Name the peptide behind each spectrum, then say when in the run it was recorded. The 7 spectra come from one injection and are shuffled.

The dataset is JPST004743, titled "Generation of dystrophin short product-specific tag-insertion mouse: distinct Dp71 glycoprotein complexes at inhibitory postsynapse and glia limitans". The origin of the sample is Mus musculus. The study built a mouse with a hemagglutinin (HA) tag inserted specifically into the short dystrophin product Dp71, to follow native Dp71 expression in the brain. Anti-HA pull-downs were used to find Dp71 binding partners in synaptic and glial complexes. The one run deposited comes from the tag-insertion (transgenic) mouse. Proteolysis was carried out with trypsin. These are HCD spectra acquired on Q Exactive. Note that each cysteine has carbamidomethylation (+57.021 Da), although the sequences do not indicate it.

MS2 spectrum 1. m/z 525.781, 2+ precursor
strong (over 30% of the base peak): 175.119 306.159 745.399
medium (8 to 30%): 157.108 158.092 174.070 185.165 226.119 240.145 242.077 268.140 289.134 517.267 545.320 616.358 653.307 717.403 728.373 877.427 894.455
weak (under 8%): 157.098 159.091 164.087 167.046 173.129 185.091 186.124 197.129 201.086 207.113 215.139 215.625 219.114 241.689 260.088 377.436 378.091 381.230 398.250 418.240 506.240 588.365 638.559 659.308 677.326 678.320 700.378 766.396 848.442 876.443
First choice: RQLFAEMR
Confidence in the match: very strong
Assignments: y2 306.159 | y1 175.119 | b6 745.399 | y1-NH3 158.092 | a6 717.403 | y1-H2O 157.108 | b6-NH3 728.373 | y7 894.455 | precursor-NH3++ 517.267 | y2-NH3 289.134 | b5 616.358 | b2-NH3 268.140 | b4 545.320 | y5 653.307 | y7-NH3 877.427 | a5 588.365 | y6 766.396 | a7 848.442 | b7 876.443 | y4 506.240 | int. AE 201.086 | int. FA 219.114 | b3 398.250
Eluted at 59.0 min

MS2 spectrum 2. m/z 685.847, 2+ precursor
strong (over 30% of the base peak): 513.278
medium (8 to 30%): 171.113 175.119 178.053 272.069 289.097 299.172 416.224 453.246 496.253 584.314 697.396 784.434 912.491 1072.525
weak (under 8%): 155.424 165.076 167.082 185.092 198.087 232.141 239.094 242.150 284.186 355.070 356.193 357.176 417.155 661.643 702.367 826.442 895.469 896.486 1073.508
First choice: GLQCQSLAPPSGR
Confidence in the match: very strong
Assignments: y5 513.278 | y6 584.314 | y1 175.119 | y8 784.434 | y10 1072.525 | b3 299.172 | y7 697.396 | b2 171.113 | y4 416.224 | y9 912.491 | int. QC 289.097 | y5-NH3 496.253 | y9-NH3 895.469 | int. LQ 242.150 | int. PS 185.092 | y2 232.141 | int. QCQ 417.155 | int. PS-H2O 167.082
Eluted at 71.2 min

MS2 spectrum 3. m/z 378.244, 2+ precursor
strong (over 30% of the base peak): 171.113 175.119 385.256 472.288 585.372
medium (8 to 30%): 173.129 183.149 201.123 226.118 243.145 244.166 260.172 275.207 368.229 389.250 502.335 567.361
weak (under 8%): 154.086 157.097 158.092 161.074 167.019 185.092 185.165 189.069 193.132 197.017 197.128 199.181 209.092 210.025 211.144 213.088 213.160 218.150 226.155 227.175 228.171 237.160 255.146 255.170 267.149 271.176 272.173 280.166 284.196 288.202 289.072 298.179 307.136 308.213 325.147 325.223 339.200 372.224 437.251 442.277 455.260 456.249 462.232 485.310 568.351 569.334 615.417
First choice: AVLSPIR
Confidence in the match: very strong
Assignments: y5 585.372 | y4 472.288 | y1 175.119 | b2 171.113 | y3 385.256 | y3-NH3 368.229 | int. PI-CO 183.149 | int. LS-CO 173.129 | y5-H2O 567.361 | int. LS 201.123 | int. PI 211.144 | int. VL-CO 185.165 | y4-NH3 455.260 | y2 288.202 | y5-NH3 568.351 | y1-NH3 158.092 | y2-NH3 271.176 | int. SP-CO 157.097 | int. SP 185.092 | int. VL 213.160 | b3 284.196
Eluted at 54.0 min

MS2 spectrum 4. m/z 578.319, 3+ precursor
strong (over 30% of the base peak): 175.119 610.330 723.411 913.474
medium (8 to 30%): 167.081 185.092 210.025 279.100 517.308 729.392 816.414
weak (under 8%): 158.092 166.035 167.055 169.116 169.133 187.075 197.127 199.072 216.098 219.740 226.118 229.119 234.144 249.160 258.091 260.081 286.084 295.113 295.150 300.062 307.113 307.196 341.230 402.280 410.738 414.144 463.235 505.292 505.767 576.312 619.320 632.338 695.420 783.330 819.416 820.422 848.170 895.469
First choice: ALRPGDLPPSPDDVKR
Confidence in the match: very strong
Assignments: b6 610.330 | b7 723.411 | y8 913.474 | y1 175.119 | y6 729.392 | int. PS-H2O 167.081 | y4 517.308 | int. PS 185.092 | y7 816.414 | y3 402.280 | y5 632.338 | b8++ 410.738 | y8-H2O 895.469 | b3 341.230 | y9++ 505.767 | a7 695.420 | y1-NH3 158.092 | int. DL 229.119
Eluted at 72.8 min

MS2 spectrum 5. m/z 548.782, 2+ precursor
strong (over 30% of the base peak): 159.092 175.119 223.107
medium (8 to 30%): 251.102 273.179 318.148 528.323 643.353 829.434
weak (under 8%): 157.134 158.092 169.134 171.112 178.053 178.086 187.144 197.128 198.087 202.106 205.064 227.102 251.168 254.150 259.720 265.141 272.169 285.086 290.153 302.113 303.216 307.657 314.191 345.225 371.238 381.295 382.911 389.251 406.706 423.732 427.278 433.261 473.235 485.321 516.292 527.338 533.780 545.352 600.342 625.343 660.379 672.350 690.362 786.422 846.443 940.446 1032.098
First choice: SYWDTLRR
Confidence in the match: strong
Assignments: a2 223.107 | immonium W 159.092 | y1 175.119 | y4++ 273.179 | y6-NH3 829.434 | y5-NH3 643.353 | y4-NH3 528.323 | b2 251.102 | y6++ 423.732 | y4 545.352 | y1-NH3 158.092 | int. TLR 371.238 | y5 660.379 | y3-NH3 427.278 | y2-NH3 314.191 | int. WD 302.113 | y4-H2O 527.338
Eluted at 86.2 min

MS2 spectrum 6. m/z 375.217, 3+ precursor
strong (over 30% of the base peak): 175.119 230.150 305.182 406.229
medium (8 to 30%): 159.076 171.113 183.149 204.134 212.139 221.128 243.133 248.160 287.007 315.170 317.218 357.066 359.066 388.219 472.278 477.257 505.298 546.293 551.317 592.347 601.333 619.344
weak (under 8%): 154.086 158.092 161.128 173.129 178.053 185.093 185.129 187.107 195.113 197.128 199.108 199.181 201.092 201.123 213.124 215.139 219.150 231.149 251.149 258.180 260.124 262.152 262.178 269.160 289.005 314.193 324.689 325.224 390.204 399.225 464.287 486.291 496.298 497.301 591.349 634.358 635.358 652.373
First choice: TKIEFVTGTK
Confidence in the match: very strong
Assignments: y4 406.229 | y3 305.182 | b2 230.150 | y2 248.160 | int. IE 243.133 | b5 619.344 | y4-H2O 388.219 | y5 505.298 | int. TG 159.076 | b4 472.278 | b5-H2O 601.333 | b2-H2O 212.139 | int. IE-CO 215.139 | b3-H2O 325.224 | int. VT-CO 173.129 | int. TGT 260.124 | a5 591.349 | b2-NH3 213.124 | int. VT 201.123 | y6-H2O 634.358 | int. IEF 390.204
Eluted at 53.3 min

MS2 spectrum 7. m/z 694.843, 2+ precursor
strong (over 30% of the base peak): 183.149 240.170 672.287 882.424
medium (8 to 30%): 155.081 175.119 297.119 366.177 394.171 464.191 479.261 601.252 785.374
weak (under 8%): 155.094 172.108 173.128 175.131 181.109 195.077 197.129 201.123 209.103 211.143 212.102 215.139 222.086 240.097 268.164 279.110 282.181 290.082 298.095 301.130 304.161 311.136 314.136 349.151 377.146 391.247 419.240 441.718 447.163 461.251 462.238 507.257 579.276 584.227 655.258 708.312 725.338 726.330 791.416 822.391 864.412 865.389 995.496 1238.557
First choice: [Gln->pyro-Glu]-QQGPIPIAHCER
Confidence in the match: very strong
Assignments: y7 882.424 | int. PI-CO 183.149 | y5 672.287 | a5 479.261 | int. GP 155.081 | b3 297.119 | a4 366.177 | y1 175.119 | y4 601.252 | b4 394.171 | y6 785.374 | y3 464.191 | b5 507.257 | int. PI 211.143 | y7++ 441.718 | b2 240.097 | int. PIAH 419.240 | int. PIAHCE 708.312 | int. PIA 282.181 | y4-NH3 584.227 | y3-NH3 447.163 | y5-NH3 655.258 | y7-H2O 864.412 | int. HC 298.095 | y2 304.161 | a2 212.102 | b2-H2O 222.086 | b3-H2O 279.110 | int. GPI 268.164 | int. AH 209.103 | int. AH-CO 181.109 | b4-NH3 377.146 | int. CE 290.082
Eluted at 77.5 min